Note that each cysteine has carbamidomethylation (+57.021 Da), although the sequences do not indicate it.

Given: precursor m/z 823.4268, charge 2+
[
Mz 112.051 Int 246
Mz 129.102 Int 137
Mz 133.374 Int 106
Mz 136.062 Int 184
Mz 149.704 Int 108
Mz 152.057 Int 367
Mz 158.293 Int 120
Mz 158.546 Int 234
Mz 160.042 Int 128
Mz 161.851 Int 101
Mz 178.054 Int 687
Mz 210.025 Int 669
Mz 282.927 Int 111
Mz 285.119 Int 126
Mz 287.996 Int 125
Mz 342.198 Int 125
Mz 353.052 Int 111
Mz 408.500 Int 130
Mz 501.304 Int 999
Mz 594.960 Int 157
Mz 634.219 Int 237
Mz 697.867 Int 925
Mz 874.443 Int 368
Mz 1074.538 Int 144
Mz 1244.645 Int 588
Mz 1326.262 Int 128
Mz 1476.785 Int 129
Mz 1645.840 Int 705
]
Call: SGASVGIDDMVIPEKK (low, 60%); or other (low, 40%)
Annotation: 129.102 y(1)-H2O; 285.119 b(4)-H2O; 501.304 y(4); 1074.538 y(9); 1244.645 y(11); 1645.840 p

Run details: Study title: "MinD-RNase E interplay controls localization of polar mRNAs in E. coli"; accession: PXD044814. The sample analysed here came from Escherichia coli. Sample details: strain: chi1488 (minicell-producing); material: minicells (cell poles); extract: anti-GFP pull-down of MS2-GFP-bound RNA, on-bead tryptic digest. Digestion of the proteins employed trypsin. Which instrument? Q Exactive Plus. Processing: isotope clusters collapsed and converted to charge 1; other peaks left as measured.